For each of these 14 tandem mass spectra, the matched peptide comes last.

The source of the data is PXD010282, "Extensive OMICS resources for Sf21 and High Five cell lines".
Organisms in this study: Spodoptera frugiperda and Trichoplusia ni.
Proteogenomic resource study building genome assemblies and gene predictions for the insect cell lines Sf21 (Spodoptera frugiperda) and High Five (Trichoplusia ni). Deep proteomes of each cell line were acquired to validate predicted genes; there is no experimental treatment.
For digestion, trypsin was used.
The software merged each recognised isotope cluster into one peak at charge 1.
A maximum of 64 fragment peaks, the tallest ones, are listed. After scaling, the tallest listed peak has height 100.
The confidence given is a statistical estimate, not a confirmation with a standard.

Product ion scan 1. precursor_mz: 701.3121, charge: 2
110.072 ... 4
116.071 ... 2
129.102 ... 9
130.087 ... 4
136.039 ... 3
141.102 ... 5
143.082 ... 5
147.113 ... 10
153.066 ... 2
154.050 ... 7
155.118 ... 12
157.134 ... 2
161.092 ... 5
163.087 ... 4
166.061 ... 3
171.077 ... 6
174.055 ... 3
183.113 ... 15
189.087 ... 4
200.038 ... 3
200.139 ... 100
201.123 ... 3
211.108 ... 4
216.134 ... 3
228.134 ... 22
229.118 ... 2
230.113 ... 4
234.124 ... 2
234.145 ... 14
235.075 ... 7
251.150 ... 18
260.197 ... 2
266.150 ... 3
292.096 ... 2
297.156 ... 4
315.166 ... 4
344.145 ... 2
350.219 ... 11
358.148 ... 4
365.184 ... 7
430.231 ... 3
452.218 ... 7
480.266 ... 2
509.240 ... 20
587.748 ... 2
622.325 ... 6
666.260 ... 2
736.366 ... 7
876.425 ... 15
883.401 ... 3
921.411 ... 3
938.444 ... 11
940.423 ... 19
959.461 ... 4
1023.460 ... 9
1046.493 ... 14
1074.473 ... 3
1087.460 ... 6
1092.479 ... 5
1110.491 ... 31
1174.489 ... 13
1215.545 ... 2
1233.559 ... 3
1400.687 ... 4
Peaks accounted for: 147.113 (y1); 234.145 (y2); 365.184 (y3); 452.218 (y4); 509.240 (y5); 622.325 (y6); 736.366 (y7); 883.401 (y8); 940.423 (y9); 1087.460 (y10); 1174.489 (y11); 587.748 (y11^2); 228.134 (b2); 315.166 (b3); 666.260 (b6); 129.102 (y1-H2O); 130.087 (y1-NH3); 216.134 (y2-H2O); 876.425 (y9-CH4SO); 1023.460 (y10-CH4SO); 1110.491 (y11-CH4SO); 211.108 (b2-NH3); 297.156 (b3-H2O); 200.139 (a2); 183.113 (internal IS-H2O); 201.123 (internal IS); 235.075 (internal SM(ox)); 292.096 (internal SM(ox)G)
Call: NISM(ox)GM(ox)NLGSMSK
Match confidence: 0.99

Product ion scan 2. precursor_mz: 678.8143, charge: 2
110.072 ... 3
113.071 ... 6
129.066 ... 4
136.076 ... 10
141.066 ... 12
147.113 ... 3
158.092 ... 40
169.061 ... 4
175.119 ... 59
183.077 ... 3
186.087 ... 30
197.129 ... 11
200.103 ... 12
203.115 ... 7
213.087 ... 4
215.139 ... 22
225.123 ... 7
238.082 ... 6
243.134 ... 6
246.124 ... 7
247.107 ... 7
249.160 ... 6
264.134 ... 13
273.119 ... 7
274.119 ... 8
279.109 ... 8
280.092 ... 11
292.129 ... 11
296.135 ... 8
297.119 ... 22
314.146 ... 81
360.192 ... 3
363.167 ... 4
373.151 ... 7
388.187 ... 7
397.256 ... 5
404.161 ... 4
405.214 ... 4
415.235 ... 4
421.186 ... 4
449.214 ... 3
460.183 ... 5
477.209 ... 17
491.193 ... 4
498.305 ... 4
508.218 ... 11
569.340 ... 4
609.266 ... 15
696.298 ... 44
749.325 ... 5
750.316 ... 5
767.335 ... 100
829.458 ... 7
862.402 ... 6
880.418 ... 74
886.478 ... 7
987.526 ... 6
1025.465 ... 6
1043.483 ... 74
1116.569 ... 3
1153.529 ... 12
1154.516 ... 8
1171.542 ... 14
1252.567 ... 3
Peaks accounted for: 175.119 (y1); 421.186 (y3); 508.218 (y4); 609.266 (y5); 696.298 (y6); 767.335 (y7); 880.418 (y8); 1043.483 (y9); 1171.542 (y10); 186.087 (b2); 314.146 (b3); 477.209 (b4); 273.119 (y2-NH3); 404.161 (y3-NH3); 491.193 (y4-NH3); 749.325 (y7-H2O); 750.316 (y7-NH3); 862.402 (y8-H2O); 1025.465 (y9-H2O); 1153.529 (y10-H2O); 1154.516 (y10-NH3); 169.061 (b2-NH3); 296.135 (b3-H2O); 297.119 (b3-NH3); 460.183 (b4-NH3); 158.092 (a2); 449.214 (a4); 200.103 (internal AQ); 264.134 (internal QY-CO); 292.129 (internal QY); 363.167 (internal AQY); 405.214 (internal QYI); 136.076 (imm(Y))
Call: NAQYIASTSMDR
Match confidence: 0.99

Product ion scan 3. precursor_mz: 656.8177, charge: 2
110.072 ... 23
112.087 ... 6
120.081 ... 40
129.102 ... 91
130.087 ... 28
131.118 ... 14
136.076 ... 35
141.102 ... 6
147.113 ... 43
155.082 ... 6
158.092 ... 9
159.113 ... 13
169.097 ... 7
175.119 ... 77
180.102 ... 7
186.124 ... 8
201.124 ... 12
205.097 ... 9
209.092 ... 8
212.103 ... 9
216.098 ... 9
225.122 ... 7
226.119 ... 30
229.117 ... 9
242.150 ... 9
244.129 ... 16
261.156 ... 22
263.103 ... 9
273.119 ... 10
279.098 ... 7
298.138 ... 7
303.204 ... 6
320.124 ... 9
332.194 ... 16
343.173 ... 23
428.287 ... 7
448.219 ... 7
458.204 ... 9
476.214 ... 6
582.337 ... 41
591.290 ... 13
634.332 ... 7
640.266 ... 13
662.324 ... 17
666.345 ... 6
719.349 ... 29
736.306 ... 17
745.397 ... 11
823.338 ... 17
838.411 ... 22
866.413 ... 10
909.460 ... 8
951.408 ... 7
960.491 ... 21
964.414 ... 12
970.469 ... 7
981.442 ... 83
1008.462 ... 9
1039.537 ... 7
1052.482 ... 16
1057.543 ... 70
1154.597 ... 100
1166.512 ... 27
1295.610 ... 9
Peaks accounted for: 147.113 (y1); 261.156 (y2); 332.194 (y3); 970.469 (y9); 343.173 (b3); 591.290 (b5); 662.324 (b6); 719.349 (b7); 866.413 (b8); 981.442 (b9); 1052.482 (b10); 129.102 (y1-H2O); 130.087 (y1-NH3); 244.129 (y2-NH3); 964.414 (b9-NH3); 634.332 (a6); 320.124 (internal GFD); 112.087 (imm(R-NH3)); 120.081 (imm(F))
Call: RADTFAGFDANK
Match confidence: 0.99

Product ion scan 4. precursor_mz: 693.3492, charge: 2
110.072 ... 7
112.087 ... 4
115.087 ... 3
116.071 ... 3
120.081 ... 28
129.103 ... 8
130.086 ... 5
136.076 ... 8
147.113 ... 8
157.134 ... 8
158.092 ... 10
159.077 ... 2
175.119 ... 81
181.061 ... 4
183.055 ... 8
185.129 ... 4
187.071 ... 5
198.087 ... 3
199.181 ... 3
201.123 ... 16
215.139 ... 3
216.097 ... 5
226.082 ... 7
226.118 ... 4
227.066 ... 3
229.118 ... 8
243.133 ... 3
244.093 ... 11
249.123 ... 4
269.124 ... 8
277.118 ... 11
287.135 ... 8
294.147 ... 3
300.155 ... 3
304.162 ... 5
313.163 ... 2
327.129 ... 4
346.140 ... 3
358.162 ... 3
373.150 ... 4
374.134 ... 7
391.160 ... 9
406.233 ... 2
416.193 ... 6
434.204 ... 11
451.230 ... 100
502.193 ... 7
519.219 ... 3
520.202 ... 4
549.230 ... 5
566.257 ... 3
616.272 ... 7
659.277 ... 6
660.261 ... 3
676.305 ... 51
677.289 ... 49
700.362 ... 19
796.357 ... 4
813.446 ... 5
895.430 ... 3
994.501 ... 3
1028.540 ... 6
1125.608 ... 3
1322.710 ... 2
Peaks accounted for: 175.119 (y1); 304.162 (y2); 700.362 (y6); 813.446 (y7); 1028.540 (y9); 229.118 (b2); 358.162 (b3); 158.092 (y1-NH3); 287.135 (y2-NH3); 201.123 (a2); 300.155 (internal GEL); 112.087 (imm(R-NH3))
Call: DLESQLPGELER
Match confidence: 0.98

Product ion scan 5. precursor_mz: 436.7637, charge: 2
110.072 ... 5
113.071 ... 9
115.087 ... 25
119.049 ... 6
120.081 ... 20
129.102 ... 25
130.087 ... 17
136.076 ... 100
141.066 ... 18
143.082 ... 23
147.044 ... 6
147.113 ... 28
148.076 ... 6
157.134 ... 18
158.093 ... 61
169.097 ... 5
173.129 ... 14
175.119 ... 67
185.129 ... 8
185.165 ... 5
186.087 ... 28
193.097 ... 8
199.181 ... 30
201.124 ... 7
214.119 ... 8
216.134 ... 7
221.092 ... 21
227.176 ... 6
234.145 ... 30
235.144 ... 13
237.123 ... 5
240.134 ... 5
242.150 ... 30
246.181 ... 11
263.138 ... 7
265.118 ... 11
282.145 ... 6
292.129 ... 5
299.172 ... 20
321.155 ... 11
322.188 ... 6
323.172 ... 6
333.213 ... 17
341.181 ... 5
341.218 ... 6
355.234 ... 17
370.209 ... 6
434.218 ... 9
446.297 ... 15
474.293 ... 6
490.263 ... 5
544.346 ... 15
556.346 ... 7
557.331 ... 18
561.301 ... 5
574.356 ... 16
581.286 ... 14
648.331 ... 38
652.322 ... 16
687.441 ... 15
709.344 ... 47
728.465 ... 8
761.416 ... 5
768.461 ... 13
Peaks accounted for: 147.113 (y1); 234.145 (y2); 333.213 (y3); 446.297 (y4); 574.356 (y5); 687.441 (y6); 186.087 (b2); 299.172 (b3); 129.102 (y1-H2O); 130.087 (y1-NH3); 216.134 (y2-H2O); 556.346 (y5-H2O); 557.331 (y5-NH3); 282.145 (b3-NH3); 158.093 (a2); 341.218 (internal QLV); 355.234 (internal LQL)
Call: NALQLVSK
Match confidence: 0.99

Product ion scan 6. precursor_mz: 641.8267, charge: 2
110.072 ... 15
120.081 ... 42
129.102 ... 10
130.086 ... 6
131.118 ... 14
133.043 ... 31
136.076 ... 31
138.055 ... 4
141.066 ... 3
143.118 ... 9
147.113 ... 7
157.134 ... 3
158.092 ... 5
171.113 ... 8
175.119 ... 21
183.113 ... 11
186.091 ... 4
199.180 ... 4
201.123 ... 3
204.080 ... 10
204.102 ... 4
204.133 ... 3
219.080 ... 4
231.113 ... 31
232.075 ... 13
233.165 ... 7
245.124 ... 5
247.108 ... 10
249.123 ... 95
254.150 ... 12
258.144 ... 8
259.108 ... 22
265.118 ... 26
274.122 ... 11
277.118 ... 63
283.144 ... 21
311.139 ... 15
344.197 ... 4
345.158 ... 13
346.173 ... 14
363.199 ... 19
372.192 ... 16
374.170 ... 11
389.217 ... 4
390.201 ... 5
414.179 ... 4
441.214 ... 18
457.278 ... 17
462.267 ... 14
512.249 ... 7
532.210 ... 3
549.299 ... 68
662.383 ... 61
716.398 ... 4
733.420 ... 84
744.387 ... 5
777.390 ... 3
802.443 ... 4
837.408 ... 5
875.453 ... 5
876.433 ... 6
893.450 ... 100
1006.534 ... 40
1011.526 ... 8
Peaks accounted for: 175.119 (y1); 363.199 (y3); 462.267 (y4); 549.299 (y5); 662.383 (y6); 733.420 (y7); 893.450 (y8); 1006.534 (y9); 277.118 (b2); 390.201 (b3); 158.092 (y1-NH3); 245.124 (y2-NH3); 346.173 (y3-NH3); 716.398 (y7-NH3); 259.108 (b2-H2O); 372.192 (b3-H2O); 249.123 (a2); 183.113 (internal LS-H2O); 201.123 (internal LS); 204.080 (internal C(cam)A-CO); 232.075 (internal C(cam)A); 274.122 (internal LC(cam)); 345.158 (internal LC(cam)A); 120.081 (imm(F)); 133.043 (imm(C(cam)))
Call: EFLC(cam)ALSVTSR
Match confidence: 0.99

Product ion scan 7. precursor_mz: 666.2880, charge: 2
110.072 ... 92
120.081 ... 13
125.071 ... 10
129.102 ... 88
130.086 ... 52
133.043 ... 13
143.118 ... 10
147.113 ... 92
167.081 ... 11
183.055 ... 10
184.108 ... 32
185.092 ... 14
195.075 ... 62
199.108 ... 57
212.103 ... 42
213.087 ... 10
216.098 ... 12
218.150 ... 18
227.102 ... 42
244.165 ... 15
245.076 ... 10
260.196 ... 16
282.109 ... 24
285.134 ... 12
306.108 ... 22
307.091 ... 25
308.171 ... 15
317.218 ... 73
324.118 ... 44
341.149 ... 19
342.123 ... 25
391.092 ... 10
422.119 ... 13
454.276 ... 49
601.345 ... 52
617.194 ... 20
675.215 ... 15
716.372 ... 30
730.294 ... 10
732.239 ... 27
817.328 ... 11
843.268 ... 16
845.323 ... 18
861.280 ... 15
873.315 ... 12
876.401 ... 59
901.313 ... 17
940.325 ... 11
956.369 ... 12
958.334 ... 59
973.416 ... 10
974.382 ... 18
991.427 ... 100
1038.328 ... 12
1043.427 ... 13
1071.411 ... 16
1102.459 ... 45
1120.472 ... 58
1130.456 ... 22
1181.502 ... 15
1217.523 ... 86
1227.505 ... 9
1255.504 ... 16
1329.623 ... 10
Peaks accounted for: 147.113 (y1); 260.196 (y2); 317.218 (y3); 454.276 (y4); 601.345 (y5); 716.372 (y6); 876.401 (y7); 991.427 (y8); 1120.472 (y9); 1217.523 (y10); 212.103 (b2); 341.149 (b3); 129.102 (y1-H2O); 130.086 (y1-NH3); 973.416 (y8-H2O); 1102.459 (y9-H2O); 195.075 (b2-NH3); 324.118 (b3-NH3); 184.108 (a2); 199.108 (internal PE-CO); 227.102 (internal PE); 245.076 (internal ED); 285.134 (internal FH); 308.171 (internal HGI); 391.092 (internal DC(cam)D); 110.072 (imm(H)); 120.081 (imm(F)); 133.043 (imm(C(cam)))
Call: NPEDC(cam)DFHGIK
Match confidence: 0.99

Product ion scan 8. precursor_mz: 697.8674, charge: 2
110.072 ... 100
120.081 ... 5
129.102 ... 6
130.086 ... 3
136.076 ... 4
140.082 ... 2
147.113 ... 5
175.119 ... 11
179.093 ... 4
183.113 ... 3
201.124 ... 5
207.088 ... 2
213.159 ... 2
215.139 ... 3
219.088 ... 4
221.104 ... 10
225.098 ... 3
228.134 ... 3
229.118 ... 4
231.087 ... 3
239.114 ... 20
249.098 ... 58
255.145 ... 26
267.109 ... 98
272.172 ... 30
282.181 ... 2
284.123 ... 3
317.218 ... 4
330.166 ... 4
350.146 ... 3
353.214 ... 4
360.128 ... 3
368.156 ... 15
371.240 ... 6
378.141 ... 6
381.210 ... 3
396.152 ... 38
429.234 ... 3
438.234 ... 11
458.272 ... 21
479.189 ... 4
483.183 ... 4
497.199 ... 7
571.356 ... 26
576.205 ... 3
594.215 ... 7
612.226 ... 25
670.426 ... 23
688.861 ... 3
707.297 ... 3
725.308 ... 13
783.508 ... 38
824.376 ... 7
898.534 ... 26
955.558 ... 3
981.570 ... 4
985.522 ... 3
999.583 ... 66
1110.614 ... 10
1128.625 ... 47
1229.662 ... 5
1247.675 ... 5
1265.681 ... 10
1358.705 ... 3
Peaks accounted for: 175.119 (y1); 272.172 (y2); 371.240 (y3); 458.272 (y4); 571.356 (y5); 670.426 (y6); 783.508 (y7); 898.534 (y8); 999.583 (y9); 1128.625 (y10); 1265.681 (y11); 267.109 (b2); 396.152 (b3); 497.199 (b4); 612.226 (b5); 725.308 (b6); 824.376 (b7); 255.145 (y2-NH3); 981.570 (y9-H2O); 1110.614 (y10-H2O); 1247.675 (y11-H2O); 249.098 (b2-H2O); 378.141 (b3-H2O); 479.189 (b4-H2O); 594.215 (b5-H2O); 707.297 (b6-H2O); 239.114 (a2); 368.156 (a3); 688.861 (prec-H2O^2); 183.113 (internal IS-H2O); 201.124 (internal IS); 213.159 (internal LV); 229.118 (internal DL); 330.166 (internal TDL); 429.234 (internal TDLV); 483.183 (internal HETD); 110.072 (imm(H))
Call: (ac)-SHETDLVISVPR
Match confidence: 0.99

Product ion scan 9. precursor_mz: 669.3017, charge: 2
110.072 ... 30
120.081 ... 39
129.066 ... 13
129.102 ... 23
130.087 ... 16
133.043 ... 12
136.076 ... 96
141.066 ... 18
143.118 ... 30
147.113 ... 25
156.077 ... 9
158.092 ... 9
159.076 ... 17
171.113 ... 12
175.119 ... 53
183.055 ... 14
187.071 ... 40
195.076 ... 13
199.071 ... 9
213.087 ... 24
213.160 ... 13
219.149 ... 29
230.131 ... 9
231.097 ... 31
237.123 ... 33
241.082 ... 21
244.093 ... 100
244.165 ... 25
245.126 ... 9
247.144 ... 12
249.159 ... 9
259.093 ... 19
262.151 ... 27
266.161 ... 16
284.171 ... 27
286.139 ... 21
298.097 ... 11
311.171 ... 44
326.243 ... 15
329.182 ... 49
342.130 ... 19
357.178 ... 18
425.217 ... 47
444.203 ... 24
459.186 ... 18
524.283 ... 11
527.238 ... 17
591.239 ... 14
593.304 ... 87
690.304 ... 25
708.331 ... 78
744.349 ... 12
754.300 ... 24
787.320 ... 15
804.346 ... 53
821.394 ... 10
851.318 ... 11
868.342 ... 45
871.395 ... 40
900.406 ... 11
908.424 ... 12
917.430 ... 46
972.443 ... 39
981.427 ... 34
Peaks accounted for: 147.113 (y1); 284.171 (y2); 444.203 (y3); 591.239 (y4); 754.300 (y5); 868.342 (y6); 981.427 (y7); 187.071 (b2); 244.093 (b3); 357.178 (b4); 129.102 (y1-H2O); 130.087 (y1-NH3); 266.161 (y2-H2O); 527.238 (y4-CH4SO); 690.304 (y5-CH4SO); 804.346 (y6-CH4SO); 851.318 (y6-NH3); 917.430 (y7-CH4SO); 159.076 (a2); 329.182 (a4); 286.139 (internal DGL); 110.072 (imm(H)); 133.043 (imm(C(cam))); 136.076 (imm(Y))
Call: ADGLLNYM(ox)C(cam)HK
Match confidence: 0.99

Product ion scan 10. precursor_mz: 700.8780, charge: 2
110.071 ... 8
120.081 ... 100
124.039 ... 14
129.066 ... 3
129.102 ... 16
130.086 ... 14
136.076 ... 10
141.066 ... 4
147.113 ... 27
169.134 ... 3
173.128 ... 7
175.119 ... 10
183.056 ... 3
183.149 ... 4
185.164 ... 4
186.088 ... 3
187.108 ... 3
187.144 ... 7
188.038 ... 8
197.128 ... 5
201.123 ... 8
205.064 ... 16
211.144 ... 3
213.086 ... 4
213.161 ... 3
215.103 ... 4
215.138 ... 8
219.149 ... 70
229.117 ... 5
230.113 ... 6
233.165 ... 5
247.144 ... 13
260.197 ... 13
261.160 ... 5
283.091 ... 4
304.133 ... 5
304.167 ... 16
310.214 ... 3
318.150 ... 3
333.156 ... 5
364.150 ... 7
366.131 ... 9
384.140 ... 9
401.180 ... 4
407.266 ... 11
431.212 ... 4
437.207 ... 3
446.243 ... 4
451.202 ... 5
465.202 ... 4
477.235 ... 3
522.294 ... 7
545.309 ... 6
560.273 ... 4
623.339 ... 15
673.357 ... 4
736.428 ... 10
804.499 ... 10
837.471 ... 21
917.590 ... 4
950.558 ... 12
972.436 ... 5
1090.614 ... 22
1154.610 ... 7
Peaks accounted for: 147.113 (y1); 260.197 (y2); 407.266 (y3); 522.294 (y4); 623.339 (y5); 736.428 (y6); 837.471 (y7); 950.558 (y8); 1154.610 (y10); 247.144 (b2); 304.167 (b3); 451.202 (b4); 129.102 (y1-H2O); 130.086 (y1-NH3); 1090.614 (y10-CH4SO); 219.149 (a2); 187.144 (internal LT-CO); 197.128 (internal LT-H2O); 205.064 (internal GM(ox)); 215.138 (internal LT); 233.165 (internal FI-CO); 261.160 (internal FI); 304.133 (internal VGM(ox)); 318.150 (internal GM(ox)L); 364.150 (internal TDF); 431.212 (internal TITD); 477.235 (internal ITDF); 120.081 (imm(F))
Call: FVGM(ox)LTITDFIK
Match confidence: 0.99

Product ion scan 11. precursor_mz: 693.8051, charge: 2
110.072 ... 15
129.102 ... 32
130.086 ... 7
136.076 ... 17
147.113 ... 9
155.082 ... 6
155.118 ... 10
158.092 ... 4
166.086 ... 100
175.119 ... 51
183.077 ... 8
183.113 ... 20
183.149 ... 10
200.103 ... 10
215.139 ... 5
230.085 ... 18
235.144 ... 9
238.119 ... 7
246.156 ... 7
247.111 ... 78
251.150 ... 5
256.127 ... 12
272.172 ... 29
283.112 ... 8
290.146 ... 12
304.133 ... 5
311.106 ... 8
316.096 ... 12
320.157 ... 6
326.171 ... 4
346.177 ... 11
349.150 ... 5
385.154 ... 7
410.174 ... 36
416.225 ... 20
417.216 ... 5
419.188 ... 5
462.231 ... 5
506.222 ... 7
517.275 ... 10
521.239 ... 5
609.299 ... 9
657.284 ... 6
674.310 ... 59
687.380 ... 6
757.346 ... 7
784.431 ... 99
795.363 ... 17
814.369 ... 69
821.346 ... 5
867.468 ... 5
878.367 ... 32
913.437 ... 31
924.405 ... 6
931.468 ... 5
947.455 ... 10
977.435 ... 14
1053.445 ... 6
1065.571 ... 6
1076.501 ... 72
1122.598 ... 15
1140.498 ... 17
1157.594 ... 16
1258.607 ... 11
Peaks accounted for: 175.119 (y1); 290.146 (y2); 419.188 (y3); 506.222 (y4); 674.310 (y6); 821.346 (y7); 878.367 (y8); 977.435 (y9); 1140.498 (y10); 247.111 (b2); 410.174 (b3); 158.092 (y1-NH3); 657.284 (y6-NH3); 757.346 (y7-CH4SO); 814.369 (y8-CH4SO); 913.437 (y9-CH4SO); 1076.501 (y10-CH4SO); 183.113 (b2-CH4SO); 346.177 (b3-CH4SO); 238.119 (internal PAS-H2O); 256.127 (internal PAS); 304.133 (internal VGM(ox)); 136.076 (imm(Y))
Call: VM(ox)YVGM(ox)PASEDR
Match confidence: 0.99

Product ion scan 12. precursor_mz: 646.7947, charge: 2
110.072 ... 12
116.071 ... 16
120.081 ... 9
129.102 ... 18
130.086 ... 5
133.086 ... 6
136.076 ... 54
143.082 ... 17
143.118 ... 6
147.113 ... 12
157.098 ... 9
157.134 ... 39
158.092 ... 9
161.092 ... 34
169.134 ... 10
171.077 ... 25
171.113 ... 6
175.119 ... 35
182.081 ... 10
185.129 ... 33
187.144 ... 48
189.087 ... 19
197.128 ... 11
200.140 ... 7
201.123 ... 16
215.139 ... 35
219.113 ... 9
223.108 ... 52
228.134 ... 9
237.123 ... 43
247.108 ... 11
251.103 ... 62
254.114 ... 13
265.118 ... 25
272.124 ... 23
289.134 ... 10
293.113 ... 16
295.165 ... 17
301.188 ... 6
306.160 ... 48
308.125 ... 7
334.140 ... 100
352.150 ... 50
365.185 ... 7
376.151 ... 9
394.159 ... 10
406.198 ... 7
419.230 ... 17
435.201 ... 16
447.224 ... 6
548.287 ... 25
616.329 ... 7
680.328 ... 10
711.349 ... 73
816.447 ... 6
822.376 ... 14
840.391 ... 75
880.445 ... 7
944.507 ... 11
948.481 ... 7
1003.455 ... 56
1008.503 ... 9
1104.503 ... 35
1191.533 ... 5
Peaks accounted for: 175.119 (y1); 306.160 (y2); 435.201 (y3); 548.287 (y4); 711.349 (y5); 840.391 (y6); 1003.455 (y7); 1104.503 (y8); 1191.533 (y9); 189.087 (b2); 158.092 (y1-NH3); 289.134 (y2-NH3); 822.376 (y6-H2O); 171.077 (b2-H2O); 272.124 (b3-H2O); 161.092 (a2); 334.140 (internal STY-H2O); 352.150 (internal STY); 376.151 (internal TYE-H2O); 394.159 (internal TYE); 406.198 (internal EYL); 136.076 (imm(Y))
Call: TSTYEYLEMR
Match confidence: 0.99

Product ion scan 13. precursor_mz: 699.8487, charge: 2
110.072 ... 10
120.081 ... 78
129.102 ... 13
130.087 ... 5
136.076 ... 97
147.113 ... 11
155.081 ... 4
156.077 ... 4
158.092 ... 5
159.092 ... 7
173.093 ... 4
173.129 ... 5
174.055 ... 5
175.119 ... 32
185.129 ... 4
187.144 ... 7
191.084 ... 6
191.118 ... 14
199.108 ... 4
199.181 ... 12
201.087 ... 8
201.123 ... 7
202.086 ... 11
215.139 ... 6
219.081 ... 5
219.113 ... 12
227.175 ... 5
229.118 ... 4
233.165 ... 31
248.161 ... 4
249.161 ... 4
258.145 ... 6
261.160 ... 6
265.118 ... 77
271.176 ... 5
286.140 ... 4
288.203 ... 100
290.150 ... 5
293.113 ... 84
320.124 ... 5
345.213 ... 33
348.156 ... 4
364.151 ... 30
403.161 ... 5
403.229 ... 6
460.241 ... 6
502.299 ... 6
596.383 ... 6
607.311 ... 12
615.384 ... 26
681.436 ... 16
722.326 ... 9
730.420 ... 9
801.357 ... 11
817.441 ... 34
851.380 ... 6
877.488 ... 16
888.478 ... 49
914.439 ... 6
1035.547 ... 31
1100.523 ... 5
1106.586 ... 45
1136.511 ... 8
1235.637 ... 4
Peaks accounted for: 175.119 (y1); 288.203 (y2); 403.229 (y3); 502.299 (y4); 615.384 (y5); 817.441 (y7); 888.478 (y8); 1035.547 (y9); 1106.586 (y10); 1235.637 (y11); 293.113 (b2); 364.151 (b3); 158.092 (y1-NH3); 271.176 (y2-NH3); 265.118 (a2); 173.093 (internal EA-CO); 191.118 (internal AF-CO); 201.087 (internal EA); 201.123 (internal DI-CO); 219.113 (internal AF); 229.118 (internal DI); 290.150 (internal AFA); 348.156 (internal EAF); 120.081 (imm(F)); 136.076 (imm(Y))
Call: YEAFASDIVDLR
Match confidence: 0.99

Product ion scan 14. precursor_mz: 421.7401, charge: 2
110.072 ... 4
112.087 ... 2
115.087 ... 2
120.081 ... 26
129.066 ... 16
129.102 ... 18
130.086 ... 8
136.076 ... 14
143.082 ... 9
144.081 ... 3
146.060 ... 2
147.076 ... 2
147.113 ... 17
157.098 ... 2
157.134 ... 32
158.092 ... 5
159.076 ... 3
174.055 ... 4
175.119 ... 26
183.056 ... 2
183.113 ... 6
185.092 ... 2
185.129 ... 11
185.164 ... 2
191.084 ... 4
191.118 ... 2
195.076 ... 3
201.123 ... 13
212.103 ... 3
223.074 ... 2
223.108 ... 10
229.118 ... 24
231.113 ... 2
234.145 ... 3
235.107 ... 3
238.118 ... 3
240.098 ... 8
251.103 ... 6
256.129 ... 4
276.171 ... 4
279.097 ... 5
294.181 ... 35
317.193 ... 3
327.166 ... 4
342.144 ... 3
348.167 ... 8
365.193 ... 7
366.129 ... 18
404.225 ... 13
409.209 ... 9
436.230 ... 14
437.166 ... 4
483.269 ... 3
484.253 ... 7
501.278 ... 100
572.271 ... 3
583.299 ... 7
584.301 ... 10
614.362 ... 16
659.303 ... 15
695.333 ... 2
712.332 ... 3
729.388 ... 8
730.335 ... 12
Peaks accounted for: 175.119 (y1); 317.193 (y3); 404.225 (y4); 501.278 (y5); 614.362 (y6); 729.388 (y7); 229.118 (b2); 158.092 (y1-NH3); 483.269 (y5-H2O); 484.253 (y5-NH3); 201.123 (a2); 238.118 (internal PSA-H2O); 256.129 (internal PSA); 327.166 (internal PSAA); 112.087 (imm(R-NH3))
Call: IDIPSAAR
Match confidence: 0.99